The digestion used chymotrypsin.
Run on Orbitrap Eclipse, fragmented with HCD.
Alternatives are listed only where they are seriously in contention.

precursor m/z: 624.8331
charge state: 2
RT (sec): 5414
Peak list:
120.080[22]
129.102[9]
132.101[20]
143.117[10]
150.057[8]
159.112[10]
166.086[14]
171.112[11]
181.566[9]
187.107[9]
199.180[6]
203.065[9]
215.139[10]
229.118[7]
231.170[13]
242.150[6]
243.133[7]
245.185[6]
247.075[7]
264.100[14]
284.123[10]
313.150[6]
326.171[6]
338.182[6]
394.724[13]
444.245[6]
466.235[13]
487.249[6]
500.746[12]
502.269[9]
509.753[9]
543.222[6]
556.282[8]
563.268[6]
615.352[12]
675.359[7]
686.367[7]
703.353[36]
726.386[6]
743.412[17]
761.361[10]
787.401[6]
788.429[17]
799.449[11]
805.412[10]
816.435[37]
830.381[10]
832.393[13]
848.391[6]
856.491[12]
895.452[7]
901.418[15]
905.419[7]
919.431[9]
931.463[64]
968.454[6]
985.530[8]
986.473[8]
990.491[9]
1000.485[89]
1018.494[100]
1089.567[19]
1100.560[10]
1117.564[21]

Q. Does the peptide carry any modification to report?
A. The answer is no.

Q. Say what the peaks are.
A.
y1 +L: 132.101
y2 +V: 231.170
b2 +VA: 171.112
b5 +NRD: 556.282
b6 +F: 703.353
b7 +I: 816.435
b8 +D: 931.463
b8++: 466.235
b9 +S: 1018.494
b9++: 509.753
b10 +V: 1117.564
b9-H2O: 1000.485
b9-H2O++: 500.746
a2: 143.117
a6: 675.359
a10: 1089.567
int SV-CO: 159.112
int SV: 187.107
int DS: 203.065
int ID: 229.118
imm F: 120.080

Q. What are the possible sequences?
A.
* VANRDFIDSVL (99%)

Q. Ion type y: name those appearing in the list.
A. y1 and y2.

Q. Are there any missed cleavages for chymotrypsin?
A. Uncut after F6; total 1.

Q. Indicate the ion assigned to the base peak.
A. The signal at m/z 1018.494 corresponds to b9, namely the first 9 residues (VANRDFIDS), charge 1+.

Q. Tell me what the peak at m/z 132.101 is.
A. m/z 132.101: y1, the last residue (L), charge 1+.